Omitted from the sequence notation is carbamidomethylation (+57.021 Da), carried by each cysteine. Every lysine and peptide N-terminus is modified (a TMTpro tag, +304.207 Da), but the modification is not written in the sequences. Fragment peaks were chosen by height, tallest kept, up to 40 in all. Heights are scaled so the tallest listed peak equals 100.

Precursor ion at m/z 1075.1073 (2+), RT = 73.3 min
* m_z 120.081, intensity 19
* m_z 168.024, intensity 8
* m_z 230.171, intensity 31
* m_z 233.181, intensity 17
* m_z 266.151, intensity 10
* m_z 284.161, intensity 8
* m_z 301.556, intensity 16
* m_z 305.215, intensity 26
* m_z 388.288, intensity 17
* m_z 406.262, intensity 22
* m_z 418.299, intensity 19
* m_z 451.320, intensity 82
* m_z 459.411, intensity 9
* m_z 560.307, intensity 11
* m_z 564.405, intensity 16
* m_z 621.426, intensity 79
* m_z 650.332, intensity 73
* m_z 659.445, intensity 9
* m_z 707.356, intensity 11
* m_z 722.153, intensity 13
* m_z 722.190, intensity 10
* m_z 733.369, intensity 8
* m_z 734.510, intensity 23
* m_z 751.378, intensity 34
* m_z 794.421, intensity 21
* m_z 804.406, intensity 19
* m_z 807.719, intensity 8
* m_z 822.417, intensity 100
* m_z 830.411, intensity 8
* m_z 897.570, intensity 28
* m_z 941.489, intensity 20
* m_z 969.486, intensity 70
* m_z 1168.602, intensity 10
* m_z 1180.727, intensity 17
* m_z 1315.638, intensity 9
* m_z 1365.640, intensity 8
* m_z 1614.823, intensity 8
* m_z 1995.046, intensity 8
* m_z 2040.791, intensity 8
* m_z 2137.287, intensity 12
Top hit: TEDTAFPSVYIGLK [99%]
Formula: C87[13C]14H159N17[15N]4O29
Monoisotopic mass: 2148.1964 Da
Precursor mass error: +1.7 ppm
Bonds covered: 10 of 13
Neutral mass: 2148.200 Da
Peak labels: b5 at 822.417, y1 at 451.320, y3 at 621.426, b3 at 650.332, b6 at 969.486, b4 at 751.378, y5 at 897.570, whole tag at 305.215, y4 at 734.510, b1 at 406.262, a5 at 794.421, a6 at 941.489, Imm-F at 120.081, b5-H2O at 804.406, y8 at 1180.727, y2 at 564.405, int. PSVYI at 560.307, int. PSV-H2O at 266.151, int. PSV at 284.161, b4-H2O at 733.369

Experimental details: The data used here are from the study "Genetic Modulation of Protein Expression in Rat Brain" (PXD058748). Sample species: Rattus norvegicus. Experimental condition: material: whole brain. Peptides were generated by digestion with trypsin. Instrument: Orbitrap Fusion; fragmentation: HCD.